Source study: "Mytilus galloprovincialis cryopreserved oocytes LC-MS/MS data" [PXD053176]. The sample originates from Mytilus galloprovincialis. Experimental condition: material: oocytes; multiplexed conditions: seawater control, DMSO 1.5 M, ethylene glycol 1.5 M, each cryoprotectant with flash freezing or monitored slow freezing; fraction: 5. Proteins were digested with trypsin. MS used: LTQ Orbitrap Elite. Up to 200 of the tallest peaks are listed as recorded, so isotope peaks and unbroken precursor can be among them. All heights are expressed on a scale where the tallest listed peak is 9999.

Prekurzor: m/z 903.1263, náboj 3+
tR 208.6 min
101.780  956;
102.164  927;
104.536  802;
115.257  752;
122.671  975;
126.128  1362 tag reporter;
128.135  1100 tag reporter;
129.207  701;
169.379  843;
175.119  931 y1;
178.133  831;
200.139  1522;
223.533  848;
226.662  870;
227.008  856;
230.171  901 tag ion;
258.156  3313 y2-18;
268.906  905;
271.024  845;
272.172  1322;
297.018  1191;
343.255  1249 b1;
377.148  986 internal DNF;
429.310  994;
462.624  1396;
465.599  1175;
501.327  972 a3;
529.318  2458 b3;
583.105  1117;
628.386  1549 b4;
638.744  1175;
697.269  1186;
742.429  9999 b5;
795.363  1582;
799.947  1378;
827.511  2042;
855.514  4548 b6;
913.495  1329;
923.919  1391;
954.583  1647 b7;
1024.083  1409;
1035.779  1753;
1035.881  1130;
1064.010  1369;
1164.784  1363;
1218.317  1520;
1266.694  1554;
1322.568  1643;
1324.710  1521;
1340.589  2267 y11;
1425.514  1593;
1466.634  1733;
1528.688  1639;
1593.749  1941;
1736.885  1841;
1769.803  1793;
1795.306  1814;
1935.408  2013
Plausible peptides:
  (tmt)-LGEVNLVQVADPDNFMSELMTR	90%
Elemental formula: C114[13C]4H192N29[15N]O38S2 | Calculated monoisotopic mass: 2706.3560 Da | Matched intensity: 37% | Organism: Mytilus galloprovincialis | Order not fixed by the main ion series: G2-E3, Q8-D11, P12-T21